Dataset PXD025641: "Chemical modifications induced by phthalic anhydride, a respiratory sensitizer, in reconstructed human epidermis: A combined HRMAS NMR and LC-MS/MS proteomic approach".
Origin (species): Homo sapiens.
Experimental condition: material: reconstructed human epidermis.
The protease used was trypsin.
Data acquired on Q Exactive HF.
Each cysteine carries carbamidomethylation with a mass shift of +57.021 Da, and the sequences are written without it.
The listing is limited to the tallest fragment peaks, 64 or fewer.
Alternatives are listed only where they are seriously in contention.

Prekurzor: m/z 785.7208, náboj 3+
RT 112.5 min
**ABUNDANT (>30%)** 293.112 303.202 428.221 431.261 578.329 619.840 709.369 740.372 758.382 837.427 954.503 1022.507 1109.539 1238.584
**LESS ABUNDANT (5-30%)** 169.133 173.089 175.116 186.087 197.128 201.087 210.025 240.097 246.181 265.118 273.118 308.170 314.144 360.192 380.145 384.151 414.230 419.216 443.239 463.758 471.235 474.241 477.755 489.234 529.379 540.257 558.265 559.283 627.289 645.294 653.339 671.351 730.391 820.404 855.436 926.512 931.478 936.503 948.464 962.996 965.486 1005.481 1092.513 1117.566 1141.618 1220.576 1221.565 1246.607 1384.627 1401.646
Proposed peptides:
* LGHYSLSPVYESGQQMFQGVK [0.99]
Elemental formula: C106H159N27O32S
Monoisotopic mass: 2354.1365 Da
Precursor mass error: +1.7 ppm
Bonds covered: 17 of 20
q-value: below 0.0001
From protein: Kallikrein-5 (KLK5, Q9Y337)
Position in protein: 118-138
Residues the ladder does not order: L1-H3, V20-K21
Peak labels:
169.133  internal-PV-CO
186.087  internal-GQ
197.128  internal-PV
246.181  y2
265.118  internal-YE-CO
273.118  internal-SGQ
293.112  internal-YE
303.202  y3
308.170  b3
314.144  internal-GQQ
360.192  internal-PVY
380.145  internal-YES
414.230  y4-NH3
419.216  y7^2+
428.221  b8^2+
431.261  y4
443.239  a4
471.235  b4
477.755  b9^2+
489.234  internal-PVYE
540.257  b5-H2O
558.265  b5
559.283  b10^2+
578.329  y5
653.339  b6-H2O
671.351  b6
709.369  y6
730.391  a7
740.372  b7-H2O
758.382  b7
820.404  y7-NH3
837.427  y7
855.436  b8
926.512  a9
948.464  y8-NH3
954.503  b9
965.486  y8
1005.481  y9-NH3
1022.507  y9
1092.513  y10-NH3
1109.539  y10
1117.566  b10
1220.576  y11-H2O
1221.565  y11-NH3
1238.584  y11
1246.607  b11
1384.627  y12-NH3
1401.646  y12